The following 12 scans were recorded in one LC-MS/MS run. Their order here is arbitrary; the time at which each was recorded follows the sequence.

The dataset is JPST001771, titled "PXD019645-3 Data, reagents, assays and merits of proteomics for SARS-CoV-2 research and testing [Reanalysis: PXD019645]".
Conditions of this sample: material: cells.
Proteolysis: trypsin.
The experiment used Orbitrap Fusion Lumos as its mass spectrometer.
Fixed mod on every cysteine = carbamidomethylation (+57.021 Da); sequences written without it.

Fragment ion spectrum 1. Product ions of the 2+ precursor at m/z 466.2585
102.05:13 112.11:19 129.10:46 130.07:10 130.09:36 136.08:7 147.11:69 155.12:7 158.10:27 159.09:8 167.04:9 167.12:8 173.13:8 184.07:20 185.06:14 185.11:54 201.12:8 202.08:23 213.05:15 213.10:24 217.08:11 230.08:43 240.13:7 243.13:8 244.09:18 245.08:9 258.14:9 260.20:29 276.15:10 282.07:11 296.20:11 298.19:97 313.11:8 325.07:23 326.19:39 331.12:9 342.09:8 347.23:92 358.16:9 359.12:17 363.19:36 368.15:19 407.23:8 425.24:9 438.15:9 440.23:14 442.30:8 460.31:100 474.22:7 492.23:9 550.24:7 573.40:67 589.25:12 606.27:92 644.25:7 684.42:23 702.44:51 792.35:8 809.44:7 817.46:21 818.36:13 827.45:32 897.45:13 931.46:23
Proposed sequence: NDEILSLK (confidence 99%)
Annotation: y1 = 147.11, y2 = 260.20, y3 = 347.23, y4 = 460.31, y5 = 573.40, y6 = 702.44, y7 = 817.46, b2 = 230.08, b3 = 359.12, y1-H2O = 129.10, y1-NH3 = 130.09, y4-H2O = 442.30, y6-H2O = 684.42, b2-NH3 = 213.05, b3-NH3 = 342.09, a2 = 202.08, a3 = 331.12, int. LS-CO = 173.13, int. LS = 201.12, int. DE-CO = 217.08, int. EI = 243.13, int. DE = 245.08, int. DEI = 358.16, imm E = 102.05
RT (min): 9.1

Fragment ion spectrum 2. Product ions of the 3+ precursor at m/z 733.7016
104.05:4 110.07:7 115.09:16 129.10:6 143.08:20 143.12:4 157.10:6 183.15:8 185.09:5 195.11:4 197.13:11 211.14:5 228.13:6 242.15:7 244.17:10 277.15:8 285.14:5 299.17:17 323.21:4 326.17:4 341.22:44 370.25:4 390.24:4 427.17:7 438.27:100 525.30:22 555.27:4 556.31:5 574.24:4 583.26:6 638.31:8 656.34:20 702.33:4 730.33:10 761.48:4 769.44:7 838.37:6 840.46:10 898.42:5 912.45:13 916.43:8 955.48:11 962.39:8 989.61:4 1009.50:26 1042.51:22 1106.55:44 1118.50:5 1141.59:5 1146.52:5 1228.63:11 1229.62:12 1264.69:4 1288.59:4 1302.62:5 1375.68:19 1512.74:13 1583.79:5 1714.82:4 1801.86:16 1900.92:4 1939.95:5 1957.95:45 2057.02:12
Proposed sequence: AAVGVSMAHFSVSDALMSPPPK (confidence 99%)
Annotation: y2 = 244.17, y3 = 341.22, y4 = 438.27, y5 = 525.30, y6 = 656.34, y8 = 840.46, y10 = 1042.51, y11 = 1141.59, y12 = 1228.63, y13 = 1375.68, y14 = 1512.74, y15 = 1583.79, y16 = 1714.82, y17 = 1801.86, y18 = 1900.92, y19 = 1957.95, y20 = 2057.02, b2 = 143.08, b3 = 242.15, b4 = 299.17, y1-H2O = 129.10, y3-H2O = 323.21, y19-H2O = 1939.95, a2 = 115.09, int. VG = 157.10, int. SP = 185.09, int. PP = 195.11, int. AVG = 228.13, int. HF = 285.14, int. SMAH = 427.17, imm M = 104.05, imm H = 110.07, y12 isotope = 1229.62
RT (min): 12.3

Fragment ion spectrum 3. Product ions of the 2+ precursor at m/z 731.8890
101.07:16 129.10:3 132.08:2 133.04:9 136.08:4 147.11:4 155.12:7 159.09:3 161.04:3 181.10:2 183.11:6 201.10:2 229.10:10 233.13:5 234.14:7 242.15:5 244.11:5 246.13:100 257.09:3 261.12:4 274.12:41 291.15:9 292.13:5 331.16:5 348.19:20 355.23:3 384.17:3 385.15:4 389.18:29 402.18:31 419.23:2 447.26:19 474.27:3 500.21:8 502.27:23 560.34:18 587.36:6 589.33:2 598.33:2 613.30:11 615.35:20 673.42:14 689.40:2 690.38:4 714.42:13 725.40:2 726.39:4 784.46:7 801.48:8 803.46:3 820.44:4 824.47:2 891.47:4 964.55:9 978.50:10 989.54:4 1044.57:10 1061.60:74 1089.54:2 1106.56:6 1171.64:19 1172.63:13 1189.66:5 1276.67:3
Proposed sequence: CLQPYQLLVNSK (confidence 99%)
Annotation: y1 = 147.11, y2 = 234.14, y3 = 348.19, y4 = 447.26, y5 = 560.34, y6 = 673.42, y7 = 801.48, y8 = 964.55, y9 = 1061.60, y10 = 1189.66, b2 = 274.12, b3 = 402.18, y1-H2O = 129.10, y3-NH3 = 331.16, y7-NH3 = 784.46, y8-NH3 2+ = 474.27, y9-NH3 = 1044.57, y10-H2O = 1171.64, y10-NH3 = 1172.63, b3-H2O = 384.17, b3-NH3 = 385.15, a1 = 133.04, a2 = 246.13, int. PY-CO = 233.13, int. LQ = 242.15, int. PY = 261.12, int. QLL = 355.23, int. QPY = 389.18, int. LQPY = 502.27, int. PYQLL = 615.35, int. PYQLLV = 714.42, imm Q = 101.07, imm Y = 136.08
RT (min): 11.7

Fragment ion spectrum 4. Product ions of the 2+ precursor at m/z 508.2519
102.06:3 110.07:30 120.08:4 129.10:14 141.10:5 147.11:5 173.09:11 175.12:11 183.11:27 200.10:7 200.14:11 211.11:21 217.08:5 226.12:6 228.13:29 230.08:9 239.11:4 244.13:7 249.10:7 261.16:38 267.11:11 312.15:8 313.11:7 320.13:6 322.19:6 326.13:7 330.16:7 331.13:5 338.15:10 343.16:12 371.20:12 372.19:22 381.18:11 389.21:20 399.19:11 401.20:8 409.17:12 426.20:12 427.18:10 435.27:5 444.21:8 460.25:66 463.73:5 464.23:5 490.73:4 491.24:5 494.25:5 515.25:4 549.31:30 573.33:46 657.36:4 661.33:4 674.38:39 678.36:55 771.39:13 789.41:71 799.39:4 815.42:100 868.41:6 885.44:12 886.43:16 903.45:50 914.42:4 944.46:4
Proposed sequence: AEHENLFR (confidence 99%)
Annotation: y1 = 175.12, y2 = 322.19, y3 = 435.27, y4 = 549.31, y5 = 678.36, y6 = 815.42, y7 = 944.46, b3 = 338.15, y5-NH3 = 661.33, y7-H2O 2+ = 463.73, b3-H2O = 320.13, a2 = 173.09, imm E = 102.06, imm H = 110.07, imm F = 120.08
RT (min): 4.3

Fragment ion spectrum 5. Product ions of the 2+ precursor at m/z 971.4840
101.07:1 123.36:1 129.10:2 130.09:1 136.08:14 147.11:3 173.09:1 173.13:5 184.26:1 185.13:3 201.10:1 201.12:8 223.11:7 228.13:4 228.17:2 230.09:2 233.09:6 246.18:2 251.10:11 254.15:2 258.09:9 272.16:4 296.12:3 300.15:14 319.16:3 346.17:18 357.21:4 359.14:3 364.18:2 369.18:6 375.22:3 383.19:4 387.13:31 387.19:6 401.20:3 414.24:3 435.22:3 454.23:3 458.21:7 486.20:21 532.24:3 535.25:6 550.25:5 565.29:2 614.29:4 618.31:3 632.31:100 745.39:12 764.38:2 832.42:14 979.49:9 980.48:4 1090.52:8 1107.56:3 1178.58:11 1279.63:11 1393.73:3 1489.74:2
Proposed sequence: YSLADLTAQFSLPCEVK (confidence 99%)
Annotation: y1 = 147.11, y2 = 246.18, y3 = 375.22, y4 = 535.25, y5 = 632.31, y6 = 745.39, y7 = 832.42, y8 = 979.49, y9 = 1107.56, y10 = 1178.58, y11 = 1279.63, b2 = 251.10, b3 = 364.18, b4 = 435.22, b5 = 550.25, b7 = 764.38, y1-H2O = 129.10, y1-NH3 = 130.09, y2-H2O = 228.17, y3-H2O = 357.21, y5-H2O = 614.29, y9-NH3 = 1090.52, y13-H2O = 1489.74, b2-H2O = 233.09, b3-H2O = 346.17, b5-H2O = 532.24, a2 = 223.11, int. TA = 173.09, int. SL-CO = 173.13, int. LA = 185.13, int. SL = 201.12, int. PC-CO = 230.09, int. PC = 258.09, int. SLA = 272.16, int. LAD = 300.15, int. PCE = 387.13, int. SLAD = 387.19, int. ADLT = 401.20, int. SLPC = 458.21, int. PCEV = 486.20, imm Q = 101.07, imm Y = 136.08
RT (min): 16.2

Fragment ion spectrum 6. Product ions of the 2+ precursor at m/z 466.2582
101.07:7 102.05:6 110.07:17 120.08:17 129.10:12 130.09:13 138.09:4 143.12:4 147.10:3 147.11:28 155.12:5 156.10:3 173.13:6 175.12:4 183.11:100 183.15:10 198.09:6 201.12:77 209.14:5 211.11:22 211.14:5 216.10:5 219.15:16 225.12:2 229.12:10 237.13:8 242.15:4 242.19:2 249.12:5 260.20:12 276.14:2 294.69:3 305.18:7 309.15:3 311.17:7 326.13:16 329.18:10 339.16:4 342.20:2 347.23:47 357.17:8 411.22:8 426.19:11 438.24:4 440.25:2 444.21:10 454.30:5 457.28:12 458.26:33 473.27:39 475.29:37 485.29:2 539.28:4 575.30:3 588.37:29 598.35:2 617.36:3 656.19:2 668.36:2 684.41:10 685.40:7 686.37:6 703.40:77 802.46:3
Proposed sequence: EVDLQSLK (confidence 99%)
Annotation: y1 = 147.11, y2 = 260.20, y3 = 347.23, y4 = 475.29, y5 = 588.37, y5 2+ = 294.69, y6 = 703.40, y7 = 802.46, b2 = 229.12, y1-H2O = 129.10, y1-NH3 = 130.09, y2-H2O = 242.19, y4-H2O = 457.28, y4-NH3 = 458.26, y6-NH3 = 686.37, b2-H2O = 211.11, b3-H2O = 326.13, a1 = 102.05, a2 = 201.12, int. QS-H2O = 198.09, int. QS = 216.10, int. LQ = 242.15, int. LQS-H2O = 311.17, int. LQS = 329.18, int. DLQ = 357.17, int. DLQS = 444.21, imm Q = 101.07
RT (min): 8.2

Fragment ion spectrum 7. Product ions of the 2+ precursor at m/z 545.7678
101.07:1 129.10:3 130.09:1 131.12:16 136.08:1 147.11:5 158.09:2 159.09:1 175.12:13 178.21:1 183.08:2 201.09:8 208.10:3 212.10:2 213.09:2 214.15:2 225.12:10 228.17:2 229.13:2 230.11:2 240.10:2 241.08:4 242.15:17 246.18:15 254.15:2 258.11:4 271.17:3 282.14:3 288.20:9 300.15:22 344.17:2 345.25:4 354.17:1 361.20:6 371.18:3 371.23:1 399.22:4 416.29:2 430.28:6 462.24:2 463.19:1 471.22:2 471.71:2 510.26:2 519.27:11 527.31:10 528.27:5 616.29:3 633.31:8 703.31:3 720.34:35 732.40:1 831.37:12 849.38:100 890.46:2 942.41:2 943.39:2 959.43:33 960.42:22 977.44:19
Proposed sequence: IQESNGTWR (confidence 99%)
Annotation: y1 = 175.12, y2 = 361.20, y3 = 462.24, y4 = 519.27, y5 = 633.31, y6 = 720.34, y7 = 849.38, y8 = 977.44, b2 = 242.15, y1-NH3 = 158.09, y2-NH3 = 344.17, y5-NH3 = 616.29, y6-NH3 = 703.31, y7-H2O = 831.37, y8-H2O = 959.43, y8-NH3 = 960.42, b2-NH3 = 225.12, b3-NH3 = 354.17, a2 = 214.15, int. QE-CO = 230.11, int. QE-H2O = 240.10, int. QE = 258.11, imm Q = 101.07, imm W = 159.09
RT (min): 4.7

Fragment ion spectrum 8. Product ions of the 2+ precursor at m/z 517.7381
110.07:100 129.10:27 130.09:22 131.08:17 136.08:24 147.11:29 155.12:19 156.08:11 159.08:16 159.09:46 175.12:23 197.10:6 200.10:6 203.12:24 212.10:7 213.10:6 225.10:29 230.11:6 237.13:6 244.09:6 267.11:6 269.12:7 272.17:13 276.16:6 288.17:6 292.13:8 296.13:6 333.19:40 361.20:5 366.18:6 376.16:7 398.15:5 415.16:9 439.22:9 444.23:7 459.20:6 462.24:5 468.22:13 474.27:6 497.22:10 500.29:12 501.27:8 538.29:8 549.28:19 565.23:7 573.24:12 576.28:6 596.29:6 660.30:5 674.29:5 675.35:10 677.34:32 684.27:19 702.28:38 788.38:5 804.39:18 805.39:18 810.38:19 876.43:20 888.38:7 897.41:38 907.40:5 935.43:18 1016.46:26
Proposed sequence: HSAYNEWK (confidence 99%)
Annotation: y1 = 147.11, y2 = 333.19, y4 = 576.28, y6 = 810.38, y7 = 897.41, b2 = 225.10, b3 = 296.13, b4 = 459.20, b5 = 573.24, b6 = 702.28, y1-H2O = 129.10, y1-NH3 = 130.09, y3-H2O = 444.23, b6-H2O = 684.27, a2 = 197.10, int. SA-CO = 131.08, int. SA = 159.08, int. NE = 244.09, imm H = 110.07, imm Y = 136.08, imm W = 159.09
RT (min): 3.5

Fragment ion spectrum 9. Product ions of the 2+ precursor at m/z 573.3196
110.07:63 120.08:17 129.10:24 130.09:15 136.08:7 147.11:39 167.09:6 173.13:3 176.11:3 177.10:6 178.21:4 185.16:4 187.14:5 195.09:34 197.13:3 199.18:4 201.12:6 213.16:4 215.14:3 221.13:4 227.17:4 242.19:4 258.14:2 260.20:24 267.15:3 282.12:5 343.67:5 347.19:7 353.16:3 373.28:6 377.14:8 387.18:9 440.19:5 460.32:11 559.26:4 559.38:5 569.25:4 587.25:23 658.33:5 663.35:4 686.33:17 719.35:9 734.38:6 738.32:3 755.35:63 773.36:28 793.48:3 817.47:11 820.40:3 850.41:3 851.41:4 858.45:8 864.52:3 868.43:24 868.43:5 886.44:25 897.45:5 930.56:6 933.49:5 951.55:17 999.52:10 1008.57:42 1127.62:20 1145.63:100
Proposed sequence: HGSASFVSLLK (confidence 99%)
Annotation: y1 = 147.11, y2 = 260.20, y3 = 373.28, y4 = 460.32, y5 = 559.38, y7 = 793.48, y8 = 864.52, y9 = 951.55, y10 = 1008.57, b2 = 195.09, b3 = 282.12, b4 = 353.16, b5 = 440.19, b6 = 587.25, b7 = 686.33, b7 2+ = 343.67, b8 = 773.36, b8 2+ = 387.18, b9 = 886.44, b10 = 999.52, y1-H2O = 129.10, y1-NH3 = 130.09, y2-H2O = 242.19, b6-H2O = 569.25, b8-H2O = 755.35, b9-H2O = 868.43, a2 = 167.09, a6 = 559.26, a7 = 658.33, a9 = 858.45, prec = 1145.63, int. SL-CO = 173.13, int. LL-CO = 199.18, int. SL = 201.12, int. LL = 227.17, imm H = 110.07, imm F = 120.08
RT (min): 9.0

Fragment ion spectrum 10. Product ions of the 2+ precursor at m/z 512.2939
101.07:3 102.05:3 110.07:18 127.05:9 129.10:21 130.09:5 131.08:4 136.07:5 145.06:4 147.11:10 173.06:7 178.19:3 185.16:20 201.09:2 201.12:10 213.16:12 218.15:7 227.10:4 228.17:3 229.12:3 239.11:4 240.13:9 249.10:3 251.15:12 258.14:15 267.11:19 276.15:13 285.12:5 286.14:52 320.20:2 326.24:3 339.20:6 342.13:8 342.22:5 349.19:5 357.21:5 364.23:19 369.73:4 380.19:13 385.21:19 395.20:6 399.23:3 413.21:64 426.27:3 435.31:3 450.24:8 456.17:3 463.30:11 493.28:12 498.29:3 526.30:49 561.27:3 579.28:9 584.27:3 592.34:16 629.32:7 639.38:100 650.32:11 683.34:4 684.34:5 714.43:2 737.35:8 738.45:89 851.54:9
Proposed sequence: GDIVIIHEK (confidence 99%)
Annotation: y1 = 147.11, y2 = 276.15, y3 = 413.21, y4 = 526.30, y5 = 639.38, y5 2+ = 320.20, y6 = 738.45, y6 2+ = 369.73, y7 = 851.54, y7 2+ = 426.27, b2 = 173.06, b3 = 286.14, b4 = 385.21, b5 = 498.29, y1-H2O = 129.10, y1-NH3 = 130.09, y3-H2O = 395.20, a2 = 145.06, a3 = 258.14, a4 = 357.21, int. IV-CO = 185.16, int. DI-CO = 201.12, int. IV = 213.16, int. DI = 229.12, int. HE-CO = 239.11, int. HE-H2O = 249.10, int. IH = 251.15, int. HE = 267.11, int. IVI = 326.24, int. IIH = 364.23, int. IHE = 380.19, int. VIIH = 463.30, int. IIHE = 493.28, imm E = 102.05, imm H = 110.07
RT (min): 6.3

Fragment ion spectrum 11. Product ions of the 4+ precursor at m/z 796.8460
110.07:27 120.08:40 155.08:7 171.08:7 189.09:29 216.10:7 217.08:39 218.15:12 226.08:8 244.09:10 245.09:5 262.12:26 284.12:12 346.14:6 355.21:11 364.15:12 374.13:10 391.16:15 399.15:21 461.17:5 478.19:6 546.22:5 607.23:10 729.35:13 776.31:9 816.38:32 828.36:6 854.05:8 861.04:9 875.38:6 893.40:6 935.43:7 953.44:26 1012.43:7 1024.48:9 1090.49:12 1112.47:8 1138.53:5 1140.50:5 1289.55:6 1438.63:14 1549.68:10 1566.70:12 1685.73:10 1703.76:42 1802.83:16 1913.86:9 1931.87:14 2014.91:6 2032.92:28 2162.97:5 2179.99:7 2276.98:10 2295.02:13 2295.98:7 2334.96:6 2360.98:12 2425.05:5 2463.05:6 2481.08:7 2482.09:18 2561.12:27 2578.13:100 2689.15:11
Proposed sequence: SEFNEPGEDFTEVHQNWNAHSSASEHAK (confidence 99%)
Annotation: y2 = 218.15, y3 = 355.21, y7 = 729.35, y8 = 816.38, y9 = 953.44, y10 = 1024.48, y11 = 1138.53, y13 = 1438.63, y14 = 1566.70, y15 = 1703.76, y16 = 1802.83, y17 = 1931.87, y18 = 2032.92, y19 = 2179.99, y19 2+ = 1090.49, y20 = 2295.02, y22 = 2481.08, y23 = 2578.13, y23 2+ = 1289.55, b2 = 217.08, b3 = 364.15, b4 = 478.19, b5 = 607.23, y9-H2O = 935.43, y14-NH3 = 1549.68, y15-H2O = 1685.73, y16-NH3 2+ = 893.40, y17-H2O = 1913.86, y18-H2O = 2014.91, y19-NH3 = 2162.97, y20-H2O = 2276.98, y22-H2O = 2463.05, y23-NH3 = 2561.12, y24-H2O = 2689.15, b3-H2O = 346.14, b4-NH3 = 461.17, a2 = 189.09, int. PG = 155.08, int. NE-CO = 216.10, int. NE-H2O = 226.08, int. NE = 244.09, int. FN = 262.12, int. EPG = 284.12, int. EFN = 391.16, int. PGED = 399.15, int. PGEDF = 546.22, imm H = 110.07, imm F = 120.08, y22 isotope = 2482.09
RT (min): 7.6

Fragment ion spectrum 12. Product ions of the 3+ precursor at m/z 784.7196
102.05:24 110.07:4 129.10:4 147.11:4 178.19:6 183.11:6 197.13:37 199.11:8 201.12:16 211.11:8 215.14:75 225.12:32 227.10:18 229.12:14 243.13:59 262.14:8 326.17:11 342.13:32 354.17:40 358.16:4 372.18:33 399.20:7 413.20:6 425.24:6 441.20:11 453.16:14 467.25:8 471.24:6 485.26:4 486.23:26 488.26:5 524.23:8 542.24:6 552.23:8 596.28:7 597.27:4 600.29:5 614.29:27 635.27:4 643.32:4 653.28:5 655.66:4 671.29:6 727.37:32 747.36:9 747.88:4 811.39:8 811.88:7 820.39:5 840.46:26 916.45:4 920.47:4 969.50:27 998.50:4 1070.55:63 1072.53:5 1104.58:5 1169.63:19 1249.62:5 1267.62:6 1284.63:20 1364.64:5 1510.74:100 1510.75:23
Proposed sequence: ELELEVEPEDVTELLQSHDK (confidence 99%)
Annotation: y1 = 147.11, y2 = 262.14, y3 = 399.20, y4 = 486.23, y5 = 614.29, y6 = 727.37, y7 = 840.46, y8 = 969.50, y9 = 1070.55, y10 = 1169.63, y11 = 1284.63, y13 = 1510.74, y14 2+ = 820.39, b2 = 243.13, b3 = 372.18, b4 = 485.26, y1-H2O = 129.10, y5-H2O = 596.28, y11-NH3 = 1267.62, y13-NH3 2+ = 747.36, y14-H2O 2+ = 811.39, y14-NH3 2+ = 811.88, b2-H2O = 225.12, b3-H2O = 354.17, b4-H2O = 467.25, a1 = 102.05, a2 = 215.14, int. VT-H2O = 183.11, int. EP-CO = 199.11, int. VT = 201.12, int. EV-H2O = 211.11, int. EP = 227.10, int. EV = 229.12, int. VEP = 326.17, int. PED = 342.13, int. EVE = 358.16, int. PEDV = 441.20, int. ELEV = 471.24, int. PEDVT = 542.24, int. PEDVTE = 671.29, imm H = 110.07
RT (min): 14.8